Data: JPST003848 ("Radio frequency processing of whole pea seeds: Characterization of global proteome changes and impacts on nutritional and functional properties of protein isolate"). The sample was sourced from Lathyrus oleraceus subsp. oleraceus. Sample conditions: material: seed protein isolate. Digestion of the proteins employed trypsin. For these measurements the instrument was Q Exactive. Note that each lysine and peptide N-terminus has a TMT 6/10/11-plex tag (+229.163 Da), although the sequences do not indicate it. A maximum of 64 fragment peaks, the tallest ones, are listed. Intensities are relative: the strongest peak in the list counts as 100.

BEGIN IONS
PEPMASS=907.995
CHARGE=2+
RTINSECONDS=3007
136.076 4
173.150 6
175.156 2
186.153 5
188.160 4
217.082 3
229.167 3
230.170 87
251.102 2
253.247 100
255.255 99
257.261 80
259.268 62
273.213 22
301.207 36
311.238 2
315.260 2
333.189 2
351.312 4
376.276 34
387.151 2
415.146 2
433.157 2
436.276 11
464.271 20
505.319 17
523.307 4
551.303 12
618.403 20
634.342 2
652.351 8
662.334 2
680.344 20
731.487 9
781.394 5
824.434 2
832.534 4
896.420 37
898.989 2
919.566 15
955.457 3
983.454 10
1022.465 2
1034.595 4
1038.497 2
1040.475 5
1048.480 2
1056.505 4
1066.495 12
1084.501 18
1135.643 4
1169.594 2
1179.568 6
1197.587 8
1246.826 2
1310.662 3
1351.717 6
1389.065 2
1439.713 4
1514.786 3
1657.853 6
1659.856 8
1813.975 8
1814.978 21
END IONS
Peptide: AYSETDSTILEK [0.99]
PTMs: only the fixed ones | Theoretical neutral mass: 1813.9715 Da | Bonds covered: 11 of 11 | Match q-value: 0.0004 | Protein match: protein-serine/threonine phosphatase (KIW84_044255, A0A9D4XI04) | Location: 112-123 | Species: Pisum sativum | Observed mass: 1813.975 Da
Annotation: [(230.170, "tag ion"), (896.420, "b6"), (301.207, "b1"), (376.276, "y1"), (273.213, "a1"), (1814.978, "p"), (618.403, "y3"), (680.344, "b4"), (464.271, "b2"), (1084.501, "b8"), (505.319, "y2"), (919.566, "y6"), (1066.495, "b8-H2O"), (551.303, "b3"), (436.276, "a2"), (983.454, "b7"), (731.487, "y4"), (1197.587, "b9"), (652.351, "a4"), (1351.717, "y10"), (1179.568, "b9-H2O"), (781.394, "b5"), (1034.595, "y7"), (1056.505, "a8"), (1135.643, "y8"), (523.307, "a3"), (136.076, "immonium Y"), (832.534, "y5"), (1439.713, "b11"), (1310.662, "b10"), (955.457, "a7"), (1514.786, "y11"), (662.334, "b4-H2O"), (898.989, "p-H2O++"), (1169.594, "a9"), (433.157, "SETD internal")]